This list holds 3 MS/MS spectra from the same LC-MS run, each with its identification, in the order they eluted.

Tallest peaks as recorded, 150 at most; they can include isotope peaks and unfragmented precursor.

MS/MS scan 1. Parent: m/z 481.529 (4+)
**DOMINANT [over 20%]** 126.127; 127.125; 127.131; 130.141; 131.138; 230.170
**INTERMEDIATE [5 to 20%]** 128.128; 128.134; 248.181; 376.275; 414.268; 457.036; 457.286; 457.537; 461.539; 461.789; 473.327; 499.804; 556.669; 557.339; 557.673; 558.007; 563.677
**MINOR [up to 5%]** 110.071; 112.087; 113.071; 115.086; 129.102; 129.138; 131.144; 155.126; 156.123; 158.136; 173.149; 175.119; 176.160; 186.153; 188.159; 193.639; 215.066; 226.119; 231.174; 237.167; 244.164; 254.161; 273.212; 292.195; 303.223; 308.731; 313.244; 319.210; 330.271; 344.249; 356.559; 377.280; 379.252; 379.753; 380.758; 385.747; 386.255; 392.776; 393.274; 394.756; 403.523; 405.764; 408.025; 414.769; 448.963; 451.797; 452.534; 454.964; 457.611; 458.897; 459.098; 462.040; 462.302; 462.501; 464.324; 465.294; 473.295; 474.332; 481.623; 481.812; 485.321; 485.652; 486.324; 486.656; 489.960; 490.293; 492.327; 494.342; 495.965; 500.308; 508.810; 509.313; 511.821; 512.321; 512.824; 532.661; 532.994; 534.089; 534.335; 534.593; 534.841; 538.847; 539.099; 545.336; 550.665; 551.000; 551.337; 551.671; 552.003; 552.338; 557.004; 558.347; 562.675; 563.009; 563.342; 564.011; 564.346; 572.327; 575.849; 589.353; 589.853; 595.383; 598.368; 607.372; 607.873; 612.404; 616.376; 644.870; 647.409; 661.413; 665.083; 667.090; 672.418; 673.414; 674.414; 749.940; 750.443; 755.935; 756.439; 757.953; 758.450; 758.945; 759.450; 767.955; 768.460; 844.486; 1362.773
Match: [+42.0106]-GDK[+229.1629]K[+229.1629]S[+79.9663]PTRPK[+229.1629] [very high]
Share of listed intensity explained: 63% | Bond coverage: 7 of 9 | Precursor neutral mass: 1922.087 Da
Labelled peaks: 112.087 R-NH3 immonium; 126.127 reporter; 127.125 reporter; 127.131 reporter; 128.128 reporter; 128.134 reporter; 129.138 reporter; 130.141 reporter; 131.138 reporter; 131.144 reporter; 215.066 b2; 230.170 whole tag; 231.174 whole tag 13C; 237.167 y2++; 244.164 y4+++; 376.275 y1; 377.280 y1 13C; 414.268 y5++; 414.769 y5++ 13C; 457.036 precursor-H3PO4++++; 457.286 precursor-H3PO4++++ 13C; 457.537 precursor-H3PO4++++ 13C2; 465.294 b4++; 473.327 y2; 474.332 y2 13C; 499.804 b5-H3PO4++; 500.308 b5-H3PO4++ 13C; 572.327 b3; 612.404 y3-NH3

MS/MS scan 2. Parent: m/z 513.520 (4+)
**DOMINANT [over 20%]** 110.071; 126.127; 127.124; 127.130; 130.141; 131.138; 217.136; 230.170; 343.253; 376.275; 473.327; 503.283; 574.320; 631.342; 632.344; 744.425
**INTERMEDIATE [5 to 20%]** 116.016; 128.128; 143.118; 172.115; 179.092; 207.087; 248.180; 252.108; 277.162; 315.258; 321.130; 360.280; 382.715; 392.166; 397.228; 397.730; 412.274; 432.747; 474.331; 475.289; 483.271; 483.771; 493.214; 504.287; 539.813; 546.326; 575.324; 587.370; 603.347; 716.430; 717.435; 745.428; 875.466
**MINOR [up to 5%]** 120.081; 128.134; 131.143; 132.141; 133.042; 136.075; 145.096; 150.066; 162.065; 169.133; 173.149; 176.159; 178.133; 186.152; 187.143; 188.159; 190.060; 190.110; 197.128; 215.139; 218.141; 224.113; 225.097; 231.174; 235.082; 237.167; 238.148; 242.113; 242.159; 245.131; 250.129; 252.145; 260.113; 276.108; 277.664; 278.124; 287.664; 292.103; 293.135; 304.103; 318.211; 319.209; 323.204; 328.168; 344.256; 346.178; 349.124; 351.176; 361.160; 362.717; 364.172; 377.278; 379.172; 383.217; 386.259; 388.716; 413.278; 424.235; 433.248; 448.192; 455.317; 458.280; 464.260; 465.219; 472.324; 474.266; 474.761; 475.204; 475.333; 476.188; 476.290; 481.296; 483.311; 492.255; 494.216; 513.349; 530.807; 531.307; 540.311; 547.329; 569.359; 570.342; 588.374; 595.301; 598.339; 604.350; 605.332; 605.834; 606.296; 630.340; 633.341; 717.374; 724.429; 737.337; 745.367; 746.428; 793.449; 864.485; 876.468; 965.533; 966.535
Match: [+229.1629]-LC[+57.0215]AGIMITAS[+79.9663]HNPK[+229.1629] [very high]
Share of listed intensity explained: 77% | Bond coverage: 10 of 13 | Precursor neutral mass: 2050.051 Da
Labelled peaks: 110.071 H immonium; 126.127 reporter; 127.124 reporter; 127.130 reporter; 128.128 reporter; 128.134 reporter; 130.141 reporter; 131.138 reporter; 131.143 reporter; 132.141 reporter 13C; 133.042 C(cam) immonium; 187.143 internal IT-CO; 197.128 internal IT-H2O; 215.139 internal IT; 217.136 internal IM-CO; 218.141 internal IM-CO 13C; 224.113 internal HN-CO; 230.170 whole tag; 231.174 whole tag 13C; 237.167 y2++; 245.131 internal IM; 252.108 internal HN; 315.258 a1; 328.168 internal MIT-H2O; 343.253 b1; 344.256 b1 13C; 346.178 internal MIT; 362.717 y4++; 376.275 y1; 377.278 y1 13C; 397.228 y5-H3PO4++; 397.730 y5-H3PO4++ 13C; 432.747 y6-H3PO4++; 433.248 y6-H3PO4++ 13C; 455.317 y2-H2O; 473.327 y2; 474.331 y2 13C; 475.289 a2; 476.290 a2 13C; 483.271 y7-H3PO4++; 483.771 y7-H3PO4++ 13C; 503.283 b2; 504.287 b2 13C; 539.813 y8-H3PO4++; 540.311 y8-H3PO4++ 13C; 546.326 a3; 547.329 a3 13C; 569.359 y3-H2O; 570.342 y3-NH3; 574.320 b3; 575.324 b3 13C; 587.370 y3; 588.374 y3 13C; 603.347 a4; 604.350 a4 13C; 605.332 y9-H3PO4++; 605.834 y9-H3PO4++ 13C; 631.342 b4; 632.344 b4 13C; 716.430 a5; 717.435 a5 13C; 724.429 y4; 744.425 b5; 745.428 b5 13C; 746.428 b5 13C2; 793.449 y5-H3PO4; 864.485 y6-H3PO4; 875.466 b6; 876.468 b6 13C; 965.533 y7-H3PO4; 966.535 y7-H3PO4 13C

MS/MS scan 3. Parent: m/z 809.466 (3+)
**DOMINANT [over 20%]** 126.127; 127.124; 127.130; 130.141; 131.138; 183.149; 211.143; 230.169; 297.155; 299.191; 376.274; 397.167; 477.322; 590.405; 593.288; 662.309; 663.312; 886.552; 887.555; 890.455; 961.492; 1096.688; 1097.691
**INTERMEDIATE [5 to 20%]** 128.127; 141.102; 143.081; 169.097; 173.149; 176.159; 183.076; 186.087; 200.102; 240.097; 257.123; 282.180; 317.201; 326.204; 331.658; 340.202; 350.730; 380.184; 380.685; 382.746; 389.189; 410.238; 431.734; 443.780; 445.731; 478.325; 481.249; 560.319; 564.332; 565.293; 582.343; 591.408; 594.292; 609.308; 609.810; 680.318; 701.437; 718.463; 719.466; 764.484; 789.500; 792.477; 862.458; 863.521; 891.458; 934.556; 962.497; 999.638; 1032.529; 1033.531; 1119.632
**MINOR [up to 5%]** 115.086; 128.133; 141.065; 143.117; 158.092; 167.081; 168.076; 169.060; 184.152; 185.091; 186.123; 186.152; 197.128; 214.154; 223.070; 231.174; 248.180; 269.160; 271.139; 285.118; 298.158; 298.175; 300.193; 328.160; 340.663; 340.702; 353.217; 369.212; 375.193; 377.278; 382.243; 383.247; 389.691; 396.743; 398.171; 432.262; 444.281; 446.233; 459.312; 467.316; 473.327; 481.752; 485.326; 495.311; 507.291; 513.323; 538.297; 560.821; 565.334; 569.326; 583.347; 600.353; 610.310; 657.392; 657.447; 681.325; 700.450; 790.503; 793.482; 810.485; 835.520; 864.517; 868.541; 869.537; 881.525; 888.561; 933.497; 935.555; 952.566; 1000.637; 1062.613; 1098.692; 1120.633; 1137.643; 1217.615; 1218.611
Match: [+229.1629]-S[+79.9663]PVSPLAAQGIPLPAQLTK[+229.1629] [very high]
Share of listed intensity explained: 81% | Bond coverage: 15 of 18 | Precursor neutral mass: 2425.376 Da
Labelled peaks: 115.086 internal AA-CO; 126.127 reporter; 127.124 reporter; 127.130 reporter; 128.127 reporter; 128.133 reporter; 130.141 reporter; 131.138 reporter; 141.102 internal PA-CO; 143.081 internal AA; 158.092 internal QG-CO; 167.081 internal SP-H2O; 169.097 internal PA; 183.149 internal PL-CO; 184.152 internal PL-CO 13C; 185.091 internal SP; 186.087 internal QG; 197.128 internal PV; 200.102 internal AQ; 211.143 internal PL; 230.169 whole tag; 231.174 whole tag 13C; 257.123 internal AQG; 271.139 internal AAQ; 282.180 internal PLA; 297.155 internal PAQ; 298.158 internal PAQ 13C; 298.175 internal SPL; 328.160 internal AAQG; 350.730 y4-H2O++; 353.217 internal PLAA; 369.212 internal SPLA; 376.274 y1; 377.278 y1 13C; 397.167 b1; 398.171 b1 13C; 410.238 internal LPAQ; 443.780 y6++; 444.281 y6++ 13C; 459.312 y2-H2O; 477.322 y2; 478.325 y2 13C; 495.311 b3-H3PO4; 507.291 internal PLPAQ; 538.297 internal PLAAQG; 565.293 a3; 565.334 internal PVSPLA; 582.343 b4-H3PO4; 583.347 b4-H3PO4 13C; 590.405 y3; 591.408 y3 13C; 593.288 b3; 594.292 b3 13C; 662.309 b4-H2O; 663.312 b4-H2O 13C; 680.318 b4; 681.325 b4 13C; 700.450 y4-H2O; 701.437 y4-NH3; 718.463 y4; 719.466 y4 13C; 789.500 y5; 790.503 y5 13C; 792.477 b6-H3PO4; 793.482 b6-H3PO4 13C; 862.458 a6; 863.521 b7-H3PO4; 864.517 b7-H3PO4 13C; 868.541 y6-H2O; 869.537 y6-H2O 13C; 886.552 y6; 887.555 y6 13C; 888.561 y6 13C2; 890.455 b6; 891.458 b6 13C; 933.497 a7; 934.556 b8-H3PO4; 935.555 b8-H3PO4 13C; 961.492 b7; 962.497 b7 13C; 999.638 y7; 1000.637 y7 13C; 1032.529 b8; 1033.531 b8 13C; 1062.613 b9-H3PO4; 1096.688 y8; 1097.691 y8 13C; 1098.692 y8 13C2; 1119.632 b10-H3PO4; 1120.633 b10-H3PO4 13C; 1217.615 b10; 1218.611 b10 13C

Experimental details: The origin of the sample is Homo sapiens. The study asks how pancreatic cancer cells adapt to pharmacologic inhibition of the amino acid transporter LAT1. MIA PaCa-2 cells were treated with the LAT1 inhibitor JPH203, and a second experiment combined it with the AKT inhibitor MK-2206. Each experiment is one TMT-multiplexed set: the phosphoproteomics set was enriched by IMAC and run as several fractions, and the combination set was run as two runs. Enzyme used for proteolysis: trypsin. Which instrument? Q Exactive.